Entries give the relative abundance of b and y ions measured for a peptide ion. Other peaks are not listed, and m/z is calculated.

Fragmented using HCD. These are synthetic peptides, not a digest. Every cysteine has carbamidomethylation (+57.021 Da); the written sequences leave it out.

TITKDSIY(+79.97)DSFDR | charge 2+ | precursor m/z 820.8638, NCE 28
175.119 13 y1
215.139 14 b2
290.146 3 y2
316.187 10 b3
444.282 2 b4
524.246 20 y4
559.309 18 b5
639.273 7 y5
646.341 4 b6
663.274 31 y10^2+
713.798 100 y11^2+
759.425 4 b7
770.340 6 y12^2+
882.303 20 y6
995.387 11 y7
1002.454 3 b8
1082.419 42 y8
1117.481 10 b9
1197.446 58 y9
1325.541 10 y10
1426.589 18 y11
1466.609 5 b12

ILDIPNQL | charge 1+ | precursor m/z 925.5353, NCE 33
227.175 10 b2
260.160 18 y2
342.202 55 b3
374.203 11 y3
455.286 2 b4
471.256 100 y4
584.340 5 y5
794.441 2 b7

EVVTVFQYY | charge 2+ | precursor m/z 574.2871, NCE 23
182.081 100 y1
229.118 17 b2
328.187 8 b3
345.145 64 y2
429.234 8 b4
473.203 9 y3
528.303 14 b5
620.271 16 y4
675.371 8 b6
803.430 31 b7
820.388 13 y6
919.456 10 y7
966.493 29 b8

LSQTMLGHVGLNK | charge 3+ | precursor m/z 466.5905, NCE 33
147.113 31 y1
201.123 42 b2
261.156 45 y2
329.182 2 b3
334.198 18 y6^2+
362.709 28 y7^2+
374.240 8 y3
419.251 38 y8^2+
430.230 3 b4
431.261 73 y4
484.771 24 y9^2+
530.330 58 y5
535.295 40 y10^2+
561.270 3 b5
599.324 4 y11^2+
626.329 2 b12^2+
642.840 23 y12^2+
667.389 29 y6
724.410 100 y7
837.494 67 y8
968.535 37 y9
1024.524 3 b10
1069.582 43 y10

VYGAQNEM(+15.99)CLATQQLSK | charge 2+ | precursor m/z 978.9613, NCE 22
147.113 7 y1
234.145 37 y2
347.229 27 y3
391.198 8 b4
475.287 25 y4
519.256 11 b5
603.346 28 y5
704.394 47 y6
762.342 15 b7
775.431 33 y7
783.866 22 y13^2+
819.385 15 y14^2+
847.895 100 y15^2+
888.515 12 y8
909.377 11 b8
929.427 24 y16^2+
1048.546 24 y9
1182.492 21 b10
1195.581 28 y10
1253.529 24 b11
1324.624 17 y11
1354.577 11 b12
1438.667 32 y12
1482.635 10 b13
1723.778 13 b15

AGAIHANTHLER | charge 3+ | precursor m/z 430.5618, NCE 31
129.066 17 b2
175.119 18 y1
200.103 19 b3
277.656 11 y4^2+
304.162 12 y2
328.180 4 y5^2+
385.201 5 y6^2+
417.246 39 y3
420.720 23 y7^2+
450.246 7 b5
489.249 100 y8^2+
521.283 2 b6
545.791 9 y9^2+
554.305 15 y4
581.310 6 y10^2+
609.821 15 y11^2+
635.326 2 b7
655.352 12 y5
736.374 2 b8
769.395 32 y6
840.432 49 y7
977.491 8 y8

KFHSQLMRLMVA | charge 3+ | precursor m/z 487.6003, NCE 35
189.123 28 y2
207.118 2 b3^2+
250.634 8 b4^2+
276.171 10 b2
314.664 5 b5^2+
320.164 1 y3
371.206 5 b6^2+
413.230 20 b3
433.248 3 y4
500.262 6 b4
514.777 78 b8^2+
571.319 100 b9^2+
589.349 13 y5
628.320 28 b5
636.839 78 b10^2+
686.373 11 b11^2+
720.390 35 y6
741.404 4 b6
833.474 24 y7
872.445 3 b7
961.532 3 y8
1028.546 2 b8
1048.564 5 y9
1272.670 2 b10

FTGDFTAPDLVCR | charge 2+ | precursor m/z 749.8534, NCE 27
175.119 3 y1
249.123 17 b2
306.145 2 b3
335.150 6 y2
380.195 2 y6^2+
415.713 1 y7^2+
421.172 21 b4
434.218 5 y3
547.302 11 y4
568.240 5 b5
662.329 3 y5
669.288 4 b6
676.319 2 y12^2+
740.325 6 b7
759.382 100 y6
830.419 47 y7
931.467 53 y8
1078.535 24 y9
1193.562 7 y10
1250.583 31 y11
1351.631 2 y12